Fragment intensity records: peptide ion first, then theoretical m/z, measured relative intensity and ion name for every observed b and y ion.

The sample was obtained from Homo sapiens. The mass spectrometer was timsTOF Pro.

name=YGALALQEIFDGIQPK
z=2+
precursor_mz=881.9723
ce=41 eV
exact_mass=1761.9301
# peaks
1) 221.092:30 = b2
2) 244.166:44 = y2
3) 292.129:97 = b3
4) 372.224:77 = y3
5) 405.213:38 = b4
6) 476.250:100 = b5
7) 485.308:24 = y4
8) 542.330:53 = y5
9) 589.334:71 = b6
10) 657.357:44 = y6
11) 717.393:25 = b7
12) 804.425:59 = y7
13) 846.436:19 = b8
14) 917.509:29 = y8
15) 959.520:24 = b9
16) 1046.552:33 = y9
17) 1106.588:16 = b10
18) 1174.610:48 = y10
19) 1221.615:12 = b11
20) 1287.694:27 = y11
21) 1358.731:13 = y12
22) 1391.721:19 = b13

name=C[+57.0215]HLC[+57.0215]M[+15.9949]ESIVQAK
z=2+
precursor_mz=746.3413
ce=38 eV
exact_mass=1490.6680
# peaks
1) 218.150:29 = y2
2) 298.097:100 = b2
3) 346.208:30 = y3
4) 411.181:42 = b3
5) 445.277:57 = y4
6) 558.361:30 = y5
7) 571.212:22 = b4
8) 645.393:15 = y6
9) 774.436:34 = y7
10) 847.290:29 = b6
11) 921.471:23 = y8
12) 934.322:19 = b7
13) 1047.406:15 = b8
14) 1081.502:19 = y9
15) 1146.474:5 = b9
16) 1194.586:12 = y10
17) 1345.570:5 = b11

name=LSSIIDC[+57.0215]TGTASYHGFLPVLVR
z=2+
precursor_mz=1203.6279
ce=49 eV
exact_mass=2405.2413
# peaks
1) 387.271:39 = y3
2) 401.239:63 = b4
3) 583.393:51 = y5
4) 629.350:100 = b6
5) 696.477:80 = y6
6) 789.381:42 = b7
7) 843.545:64 = y7
8) 900.567:30 = y8
9) 1037.625:88 = y9
10) 1206.567:38 = b12
11) 1287.721:38 = y11
12) 1369.630:76 = b13
13) 1459.806:13 = y13

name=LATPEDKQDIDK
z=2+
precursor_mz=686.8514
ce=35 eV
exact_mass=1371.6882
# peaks
1) 262.140:62 = y2
2) 286.176:63 = b3
3) 375.224:41 = y3
4) 490.251:24 = y4
5) 512.271:38 = b5
6) 618.309:58 = y5
7) 746.404:100 = y6
8) 861.431:34 = y7
9) 990.474:33 = y8
10) 998.479:23 = b9
11) 1087.527:79 = y9
12) 1111.563:21 = b10
13) 1188.574:48 = y10
14) 1226.590:53 = b11
15) 1259.611:38 = y11